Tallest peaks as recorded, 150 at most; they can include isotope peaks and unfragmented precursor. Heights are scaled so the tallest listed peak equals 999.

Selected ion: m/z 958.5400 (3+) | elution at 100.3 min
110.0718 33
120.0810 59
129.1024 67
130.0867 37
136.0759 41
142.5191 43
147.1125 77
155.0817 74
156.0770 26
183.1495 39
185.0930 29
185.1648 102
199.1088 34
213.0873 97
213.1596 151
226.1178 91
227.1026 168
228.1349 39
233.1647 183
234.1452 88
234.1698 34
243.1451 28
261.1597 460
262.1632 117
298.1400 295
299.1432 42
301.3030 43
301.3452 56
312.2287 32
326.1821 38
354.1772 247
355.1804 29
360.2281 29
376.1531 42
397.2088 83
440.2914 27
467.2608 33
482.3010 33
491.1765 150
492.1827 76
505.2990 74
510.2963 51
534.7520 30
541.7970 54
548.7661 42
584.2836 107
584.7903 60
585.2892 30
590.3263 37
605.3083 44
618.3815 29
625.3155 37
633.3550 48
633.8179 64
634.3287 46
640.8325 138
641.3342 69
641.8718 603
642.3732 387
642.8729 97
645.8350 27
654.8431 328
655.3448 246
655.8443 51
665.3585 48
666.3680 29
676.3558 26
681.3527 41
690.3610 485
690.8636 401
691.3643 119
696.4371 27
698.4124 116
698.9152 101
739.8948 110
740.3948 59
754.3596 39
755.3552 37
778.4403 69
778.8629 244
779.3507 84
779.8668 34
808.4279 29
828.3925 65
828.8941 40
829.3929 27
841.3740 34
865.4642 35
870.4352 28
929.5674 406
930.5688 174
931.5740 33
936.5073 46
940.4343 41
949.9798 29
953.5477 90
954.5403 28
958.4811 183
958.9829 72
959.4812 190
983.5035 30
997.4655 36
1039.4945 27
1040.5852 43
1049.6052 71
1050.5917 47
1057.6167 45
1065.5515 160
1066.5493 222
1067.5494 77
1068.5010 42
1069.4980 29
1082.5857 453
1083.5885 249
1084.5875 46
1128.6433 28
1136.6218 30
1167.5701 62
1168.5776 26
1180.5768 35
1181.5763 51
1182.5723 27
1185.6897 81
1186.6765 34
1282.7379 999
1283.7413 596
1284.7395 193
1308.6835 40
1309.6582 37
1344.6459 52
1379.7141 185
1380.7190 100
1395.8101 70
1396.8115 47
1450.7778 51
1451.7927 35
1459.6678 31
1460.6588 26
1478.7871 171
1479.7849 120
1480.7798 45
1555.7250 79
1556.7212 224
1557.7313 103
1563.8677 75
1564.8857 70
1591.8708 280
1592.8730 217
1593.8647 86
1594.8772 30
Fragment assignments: 147.1125 -> y1; 234.1452 -> y2; 505.2990 -> y5; 618.3815 -> y6; 929.5674 -> y9; 1057.6167 -> y10; 1185.6897 -> y12; 1282.7379 -> y13; 641.8718 -> y13++; 1395.8101 -> y14; 698.4124 -> y14++; 213.1596 -> b2; 312.2287 -> b3; 440.2914 -> b4; 953.5477 -> b8; 1082.5857 -> b9; 541.7970 -> b9++; 590.3263 -> b10++; 1308.6835 -> b11; 654.8431 -> b11++; 1379.7141 -> b12; 690.3610 -> b12++; 1478.7871 -> b13; 739.8948 -> b13++; 1591.8708 -> b14; 129.1024 -> y1-H2O; 130.0867 -> y1-NH3; 633.3550 -> y13-NH3++; 936.5073 -> b8-NH3; 1065.5515 -> b9-NH3; 645.8350 -> b11-H2O++; 681.3527 -> b12-H2O++; 185.1648 -> a2; 1563.8677 -> a14; 155.0817 -> PG internal; 199.1088 -> PT internal; 226.1178 -> QP internal; 227.1026 -> EP internal; 228.1349 -> VQ internal; 298.1400 -> PEA internal; 354.1772 -> PGAQ internal; 397.2088 -> PEAV internal; 510.2963 -> PEAVL internal; 299.1432 -> PEA internal 13C; 355.1804 -> PGAQ internal 13C; 642.3732 -> y13++ 13C; 642.8729 -> y13++ 13C2; 655.3448 -> b11++ 13C; 655.8443 -> b11++ 13C2; 690.8636 -> b12++ 13C; 691.3643 -> b12++ 13C2; 698.9152 -> y14++ 13C; 740.3948 -> b13++ 13C; 930.5688 -> y9 13C; 931.5740 -> y9 13C2; 1083.5885 -> b9 13C; 1084.5875 -> b9 13C2; 1283.7413 -> y13 13C; 1284.7395 -> y13 13C2; 1380.7190 -> b12 13C; 1396.8115 -> y14 13C; 1479.7849 -> b13 13C; 1480.7798 -> b13 13C2; 1592.8730 -> b14 13C; 1593.8647 -> b14 13C2; 1594.8772 -> b14 13C3
Possible sequences: {"VLVQVREEEPEAVLPGAQPTLISAISK": "confident, 99%"}
Error: +2.5 ppm
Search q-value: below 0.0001
Protein: Fatty acid synthase (Fasn, P19096)
Location: 1845-1871
Species: Mus musculus

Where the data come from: Organism of origin: Mus musculus. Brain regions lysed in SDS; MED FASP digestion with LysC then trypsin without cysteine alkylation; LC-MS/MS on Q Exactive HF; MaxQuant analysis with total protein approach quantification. Experimental condition: strain: C57BL/10J; extract: SDS lysate, MED FASP LysC and trypsin digest. Proteins were proteolysed with trypsin. Measured on Q Exactive HF (HCD).